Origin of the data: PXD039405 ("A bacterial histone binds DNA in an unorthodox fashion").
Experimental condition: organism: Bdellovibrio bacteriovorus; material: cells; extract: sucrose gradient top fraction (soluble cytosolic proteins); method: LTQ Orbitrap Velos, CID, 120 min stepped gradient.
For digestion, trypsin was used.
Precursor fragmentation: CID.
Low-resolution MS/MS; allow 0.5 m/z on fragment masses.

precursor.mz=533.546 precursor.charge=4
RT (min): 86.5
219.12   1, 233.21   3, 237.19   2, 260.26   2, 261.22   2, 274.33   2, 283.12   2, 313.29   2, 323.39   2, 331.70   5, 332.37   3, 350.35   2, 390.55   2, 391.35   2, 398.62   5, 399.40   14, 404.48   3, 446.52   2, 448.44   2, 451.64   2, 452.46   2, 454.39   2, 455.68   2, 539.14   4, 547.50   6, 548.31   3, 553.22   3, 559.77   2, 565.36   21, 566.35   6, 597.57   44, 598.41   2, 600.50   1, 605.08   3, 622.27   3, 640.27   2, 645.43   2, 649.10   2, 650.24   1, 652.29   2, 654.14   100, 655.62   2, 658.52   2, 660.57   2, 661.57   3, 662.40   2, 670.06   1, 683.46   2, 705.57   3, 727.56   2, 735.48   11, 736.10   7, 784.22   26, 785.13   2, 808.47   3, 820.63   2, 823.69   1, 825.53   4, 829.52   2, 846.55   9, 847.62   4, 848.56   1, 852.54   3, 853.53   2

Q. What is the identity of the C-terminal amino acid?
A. K, that is, lysine.

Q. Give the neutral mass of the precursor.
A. The calculation (m/z − 1.00728) × 4 returns 2130.155 Da.

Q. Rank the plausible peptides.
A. VHLSQPYIVQHNDQLLVK
Chance of being right: 99%

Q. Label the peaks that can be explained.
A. b3 (350.35); b5 (565.36); b5 iso1 (566.35); y10²⁺ (597.57); y11²⁺ (654.14); y12²⁺ (735.48); y13²⁺ (784.22); b7-NH3 (808.47); b7 (825.53)

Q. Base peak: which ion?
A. m/z 654.14 is identified as y11²⁺, representing the last 11 residues (IVQHNDQLLVK), charge 2+.

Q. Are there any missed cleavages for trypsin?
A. Zero missed sites.